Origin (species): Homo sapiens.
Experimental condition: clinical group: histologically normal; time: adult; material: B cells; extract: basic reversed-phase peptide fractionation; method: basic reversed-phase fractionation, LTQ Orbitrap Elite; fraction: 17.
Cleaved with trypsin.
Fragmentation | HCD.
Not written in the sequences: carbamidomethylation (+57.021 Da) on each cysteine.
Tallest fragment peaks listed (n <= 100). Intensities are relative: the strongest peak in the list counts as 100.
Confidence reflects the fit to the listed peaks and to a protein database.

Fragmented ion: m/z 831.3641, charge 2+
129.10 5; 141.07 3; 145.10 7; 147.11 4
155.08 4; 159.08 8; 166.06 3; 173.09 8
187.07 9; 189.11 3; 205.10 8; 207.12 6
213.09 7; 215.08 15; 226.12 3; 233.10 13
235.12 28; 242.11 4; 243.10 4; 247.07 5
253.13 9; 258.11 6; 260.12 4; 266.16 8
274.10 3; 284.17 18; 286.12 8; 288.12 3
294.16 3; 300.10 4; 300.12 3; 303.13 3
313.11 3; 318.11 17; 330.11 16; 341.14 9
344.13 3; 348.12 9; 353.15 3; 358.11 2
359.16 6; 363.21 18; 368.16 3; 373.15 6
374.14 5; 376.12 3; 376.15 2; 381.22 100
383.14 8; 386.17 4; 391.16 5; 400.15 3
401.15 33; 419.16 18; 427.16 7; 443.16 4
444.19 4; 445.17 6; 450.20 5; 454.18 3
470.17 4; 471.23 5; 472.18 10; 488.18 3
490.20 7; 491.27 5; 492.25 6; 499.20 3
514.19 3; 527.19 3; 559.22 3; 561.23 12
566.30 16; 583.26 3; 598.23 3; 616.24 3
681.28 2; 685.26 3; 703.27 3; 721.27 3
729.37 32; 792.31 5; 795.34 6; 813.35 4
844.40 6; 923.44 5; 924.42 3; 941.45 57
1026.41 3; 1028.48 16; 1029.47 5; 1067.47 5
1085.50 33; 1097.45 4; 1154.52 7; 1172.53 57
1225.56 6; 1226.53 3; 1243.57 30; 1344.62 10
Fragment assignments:
- 147.11: y1 +K
- 284.17: y2 +H
- 381.22: y3 +P
- 566.30: y5 +GQ
- 729.37: y6 +Y
- 844.40: y7 +D
- 941.45: y8 +P
- 471.23: y8^2+
- 1028.48: y9 +S
- 1085.50: y10 +G
- 1172.53: y11 +S
- 1243.57: y12 +A
- 1344.62: y13 +T
- 187.07: b2 +AD
- 318.11: b3 +M
- 419.16: b4 +T
- 490.20: b5 +A
- 129.10: y1-18
- 266.16: y2-18
- 363.21: y3-18
- 491.27: y4-18
- 492.25: y4-17
- 923.44: y8-18
- 924.42: y8-17
- 1154.52: y11-18
- 1225.56: y12-18
- 1226.53: y12-17
- 300.10: b3-18
- 401.15: b4-18
- 472.18: b5-18
- 559.22: b6-18
- 616.24: b7-18
- 703.27: b8-18
- 159.08: a2
- 391.16: a4
- 145.10: TA-28 internal
- 155.08: TA-18 internal
- 173.09: TA internal
- 205.10: MT-28 internal
- 207.12: PH-28 internal
- 213.09: PD internal
- 215.08: MT-18 internal
- 226.12: QP internal
- 233.10: MT internal
- 235.12: PH internal
- 242.11: GSP internal
- 247.07: DM internal
- 260.12: TAS internal
- 300.12: SPD internal
- 303.13: ASGS internal
- 330.11: DMT-18 internal
- 348.12: DMT internal
- 376.15: PDY internal
- 561.23: PDYGQ internal
Call: ADMTASGSPDYGQPHK
Estimated confidence: 0.99
PTMs: none | Elemental formula: C69H104N20O26S | Error: -0.9 ppm | Matched intensity: 79% | Species: Homo sapiens | Stretches of unproven order: A1-D2, G12-Q13